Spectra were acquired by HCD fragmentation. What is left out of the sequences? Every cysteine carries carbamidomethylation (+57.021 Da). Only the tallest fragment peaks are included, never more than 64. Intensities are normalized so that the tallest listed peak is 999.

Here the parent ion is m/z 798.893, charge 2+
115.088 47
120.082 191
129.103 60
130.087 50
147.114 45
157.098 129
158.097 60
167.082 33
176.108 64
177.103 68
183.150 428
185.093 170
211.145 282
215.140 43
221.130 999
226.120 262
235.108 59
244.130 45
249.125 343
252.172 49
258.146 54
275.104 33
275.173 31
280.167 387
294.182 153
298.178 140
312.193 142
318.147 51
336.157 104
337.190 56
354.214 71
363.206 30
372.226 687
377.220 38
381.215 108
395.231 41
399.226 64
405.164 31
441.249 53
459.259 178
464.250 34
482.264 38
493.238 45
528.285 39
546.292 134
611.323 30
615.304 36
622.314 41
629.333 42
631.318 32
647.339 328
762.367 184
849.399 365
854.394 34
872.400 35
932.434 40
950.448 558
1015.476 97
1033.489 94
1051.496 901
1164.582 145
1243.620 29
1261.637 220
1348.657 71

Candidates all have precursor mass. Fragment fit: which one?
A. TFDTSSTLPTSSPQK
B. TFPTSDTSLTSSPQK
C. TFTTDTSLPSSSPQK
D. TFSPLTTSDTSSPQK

D fits best. Per candidate, the matched b and y ions number 10 for A, 10 for B, 8 for C and 16 for D.

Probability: 0.99
Annotation:
m/z 120.082: immonium F
m/z 129.103: y1-H2O
m/z 130.087: y1-NH3
m/z 147.114: y1
m/z 157.098: internal SP-CO
m/z 167.082: internal SP-H2O
m/z 183.150: internal PL-CO
m/z 185.093: internal SP
m/z 211.145: internal PL
m/z 215.140: internal LT
m/z 221.130: a2
m/z 226.120: internal PQ
m/z 235.108: internal FS
m/z 249.125: b2
m/z 258.146: y2-NH3
m/z 275.173: y2
m/z 280.167: internal SPL-H2O
m/z 294.182: internal PLT-H2O
m/z 298.178: internal SPL
m/z 312.193: internal PLT
m/z 318.147: b3-H2O
m/z 336.157: b3
m/z 354.214: y3-H2O
m/z 372.226: y3
m/z 399.226: internal SPLT
m/z 405.164: internal TTSD
m/z 441.249: y4-H2O
m/z 459.259: y4
m/z 528.285: b5-H2O
m/z 546.292: b5
m/z 615.304: internal PLTTSD
m/z 622.314: y12-H2O²⁺
m/z 629.333: b6-H2O
m/z 631.318: y12²⁺
m/z 647.339: b6
m/z 762.367: y7
m/z 849.399: y8
m/z 932.434: b9-H2O
m/z 950.448: b9
m/z 1033.489: b10-H2O
m/z 1051.496: b10
m/z 1164.582: y11
m/z 1243.620: y12-H2O
m/z 1261.637: y12
m/z 1348.657: y13